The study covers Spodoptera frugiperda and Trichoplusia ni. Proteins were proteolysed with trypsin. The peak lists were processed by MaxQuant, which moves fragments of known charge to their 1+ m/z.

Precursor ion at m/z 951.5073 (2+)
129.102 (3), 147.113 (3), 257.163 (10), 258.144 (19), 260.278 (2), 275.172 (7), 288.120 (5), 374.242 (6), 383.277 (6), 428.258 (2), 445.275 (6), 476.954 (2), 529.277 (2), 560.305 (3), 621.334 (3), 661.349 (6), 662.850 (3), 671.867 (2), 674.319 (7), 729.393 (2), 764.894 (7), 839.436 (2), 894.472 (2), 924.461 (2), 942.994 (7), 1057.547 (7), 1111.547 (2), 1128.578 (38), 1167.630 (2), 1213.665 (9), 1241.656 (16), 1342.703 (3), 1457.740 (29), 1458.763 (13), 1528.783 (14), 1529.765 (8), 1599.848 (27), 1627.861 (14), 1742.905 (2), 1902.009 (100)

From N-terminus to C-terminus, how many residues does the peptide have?
Residue count: 17.

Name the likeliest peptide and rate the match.
LLRPGNENYAITDAVQK
Estimated probability: 0.99

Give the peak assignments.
[(129.10, "y1-18"), (147.11, "y1"), (257.16, "y2-18"), (258.14, "y2-17"), (275.17, "y2"), (288.12, "internal-TDA"), (374.24, "y3"), (383.28, "b3"), (428.26, "y4-17"), (445.28, "y4"), (529.28, "b9^2+"), (560.31, "y5"), (621.33, "b11^2+"), (661.35, "y6"), (662.85, "b12-18^2+"), (671.87, "b12^2+"), (674.32, "y12-18^2+"), (764.89, "b14^2+"), (894.47, "b8"), (942.99, "parent-17^2+"), (1057.55, "b9"), (1111.55, "b10-17"), (1128.58, "b10"), (1213.67, "a11"), (1241.66, "b11"), (1342.70, "b12"), (1457.74, "b13"), (1528.78, "b14"), (1599.85, "a15"), (1627.86, "b15"), (1902.01, "parent")]

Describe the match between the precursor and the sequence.
Using the theoretical m/z of 951.5076, one obtains an error of -0.3 ppm.

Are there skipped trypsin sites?
Count: 0.